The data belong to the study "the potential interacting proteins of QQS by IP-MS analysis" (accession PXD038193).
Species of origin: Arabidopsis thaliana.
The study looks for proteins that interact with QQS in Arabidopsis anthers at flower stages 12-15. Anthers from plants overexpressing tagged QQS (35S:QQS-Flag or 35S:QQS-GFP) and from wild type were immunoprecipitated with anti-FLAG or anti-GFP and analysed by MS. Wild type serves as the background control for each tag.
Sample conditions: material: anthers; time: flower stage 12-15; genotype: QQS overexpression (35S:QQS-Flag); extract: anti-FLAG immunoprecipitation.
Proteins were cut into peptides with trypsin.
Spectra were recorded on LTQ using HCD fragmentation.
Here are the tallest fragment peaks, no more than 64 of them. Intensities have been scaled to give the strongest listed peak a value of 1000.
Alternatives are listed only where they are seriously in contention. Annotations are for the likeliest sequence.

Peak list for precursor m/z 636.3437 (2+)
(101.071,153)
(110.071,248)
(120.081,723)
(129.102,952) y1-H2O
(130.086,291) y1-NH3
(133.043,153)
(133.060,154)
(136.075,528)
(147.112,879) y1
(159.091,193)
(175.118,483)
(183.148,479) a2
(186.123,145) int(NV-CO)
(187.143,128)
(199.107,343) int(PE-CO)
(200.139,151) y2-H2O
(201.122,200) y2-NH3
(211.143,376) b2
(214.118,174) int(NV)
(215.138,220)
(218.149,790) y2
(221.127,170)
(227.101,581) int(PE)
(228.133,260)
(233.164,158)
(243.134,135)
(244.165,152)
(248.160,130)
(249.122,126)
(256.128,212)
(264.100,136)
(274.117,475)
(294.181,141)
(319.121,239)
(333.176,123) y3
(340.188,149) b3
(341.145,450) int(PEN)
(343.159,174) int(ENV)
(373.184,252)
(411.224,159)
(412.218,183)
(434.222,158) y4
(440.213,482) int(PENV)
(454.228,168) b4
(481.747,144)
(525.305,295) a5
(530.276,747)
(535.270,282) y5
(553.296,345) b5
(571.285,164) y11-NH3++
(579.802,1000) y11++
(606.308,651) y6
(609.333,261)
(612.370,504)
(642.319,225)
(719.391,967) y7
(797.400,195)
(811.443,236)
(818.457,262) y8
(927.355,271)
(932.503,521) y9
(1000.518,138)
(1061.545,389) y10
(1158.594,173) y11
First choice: LPENVIATTDAK (99%)
Mods: none; Molecular formula: C55H94N14O20; Monoisotopic mass: 1270.6769 Da; Share of listed intensity explained: 58%; Backbone bonds with an ion: 11 of 11; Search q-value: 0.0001; Observed mass: 1270.673 Da; Residues whose order the peaks leave open: none